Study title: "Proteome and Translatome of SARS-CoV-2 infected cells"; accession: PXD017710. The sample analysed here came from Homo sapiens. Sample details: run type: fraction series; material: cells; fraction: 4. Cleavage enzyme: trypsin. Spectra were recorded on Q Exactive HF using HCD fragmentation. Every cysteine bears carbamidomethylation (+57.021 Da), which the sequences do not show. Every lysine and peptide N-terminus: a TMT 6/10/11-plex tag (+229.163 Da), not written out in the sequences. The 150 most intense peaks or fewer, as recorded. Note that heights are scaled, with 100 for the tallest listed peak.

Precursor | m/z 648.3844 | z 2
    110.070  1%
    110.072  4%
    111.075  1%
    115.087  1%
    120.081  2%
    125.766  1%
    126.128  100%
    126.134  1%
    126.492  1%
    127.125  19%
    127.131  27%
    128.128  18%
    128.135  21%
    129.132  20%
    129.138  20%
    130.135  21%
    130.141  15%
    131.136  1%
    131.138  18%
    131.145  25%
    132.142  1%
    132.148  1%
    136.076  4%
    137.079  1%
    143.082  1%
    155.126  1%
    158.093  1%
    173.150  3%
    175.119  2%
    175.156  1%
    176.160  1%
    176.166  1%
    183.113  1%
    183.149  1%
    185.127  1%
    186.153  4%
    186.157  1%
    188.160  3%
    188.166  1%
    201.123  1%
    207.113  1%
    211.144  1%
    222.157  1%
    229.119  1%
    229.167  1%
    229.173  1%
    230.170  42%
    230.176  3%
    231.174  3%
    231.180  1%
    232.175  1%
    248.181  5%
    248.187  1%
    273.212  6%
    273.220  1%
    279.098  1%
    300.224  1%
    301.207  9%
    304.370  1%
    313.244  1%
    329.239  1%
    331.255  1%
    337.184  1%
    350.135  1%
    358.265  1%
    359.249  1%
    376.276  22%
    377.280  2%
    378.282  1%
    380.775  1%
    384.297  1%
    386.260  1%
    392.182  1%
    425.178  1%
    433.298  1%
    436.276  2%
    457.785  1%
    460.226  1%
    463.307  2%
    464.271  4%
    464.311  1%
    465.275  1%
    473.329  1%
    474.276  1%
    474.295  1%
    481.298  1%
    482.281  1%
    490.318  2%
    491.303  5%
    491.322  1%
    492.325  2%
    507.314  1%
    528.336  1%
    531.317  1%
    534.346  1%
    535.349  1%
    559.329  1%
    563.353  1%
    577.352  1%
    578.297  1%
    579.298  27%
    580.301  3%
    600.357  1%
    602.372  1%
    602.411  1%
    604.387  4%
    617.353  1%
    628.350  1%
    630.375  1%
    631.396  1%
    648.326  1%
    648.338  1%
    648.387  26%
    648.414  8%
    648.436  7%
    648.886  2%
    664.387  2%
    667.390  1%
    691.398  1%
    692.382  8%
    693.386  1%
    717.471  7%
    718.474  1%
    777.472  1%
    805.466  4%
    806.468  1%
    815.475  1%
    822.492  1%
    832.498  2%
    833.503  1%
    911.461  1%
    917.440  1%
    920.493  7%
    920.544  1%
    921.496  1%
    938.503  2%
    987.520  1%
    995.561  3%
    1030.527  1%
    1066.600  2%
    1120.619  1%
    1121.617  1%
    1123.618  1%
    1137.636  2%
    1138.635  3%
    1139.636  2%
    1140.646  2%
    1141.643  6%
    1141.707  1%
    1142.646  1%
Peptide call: AYDLLDK (0.99)
Modified residues: only the fixed ones
Error: +0.3 ppm
Cleavages seen: 6 of 6
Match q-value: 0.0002
Neutral mass: 1294.754 Da
Stretches of unproven order: none
Ion assignments: 376.276 -> y1, 491.303 -> y2, 604.387 -> y3, 717.471 -> y4, 832.498 -> y5, 995.561 -> y6, 301.207 -> b1, 464.271 -> b2, 579.298 -> b3, 692.382 -> b4, 805.466 -> b5, 920.493 -> b6, 358.265 -> y1-H2O, 359.249 -> y1-NH3, 474.276 -> y2-NH3, 815.475 -> y5-NH3, 273.212 -> a1, 436.276 -> a2, 664.387 -> a4, 777.472 -> a5, 648.387 -> prec^2, 201.123 -> int. DL-CO, 229.119 -> int. DL, 279.098 -> int. YD, 392.182 -> int. YDL, 136.076 -> Y immonium, 230.170 -> whole tag, 126.128 -> tag reporter, 126.134 -> tag reporter, 127.125 -> tag reporter, 127.131 -> tag reporter, 128.128 -> tag reporter, 128.135 -> tag reporter, 129.132 -> tag reporter, 129.138 -> tag reporter, 130.135 -> tag reporter, 130.141 -> tag reporter, 131.136 -> tag reporter, 131.138 -> tag reporter, 131.145 -> tag reporter, 132.142 -> tag reporter 13C, 132.148 -> tag reporter 13C, 137.079 -> Y immonium 13C, 231.174 -> whole tag 13C, 232.175 -> whole tag 13C2, 377.280 -> y1 13C, 378.282 -> y1 13C2, 465.275 -> b2 13C, 580.301 -> b3 13C, 648.886 -> prec^2 13C, 693.386 -> b4 13C, 718.474 -> y4 13C, 806.468 -> b5 13C, 833.503 -> y5 13C, 921.496 -> b6 13C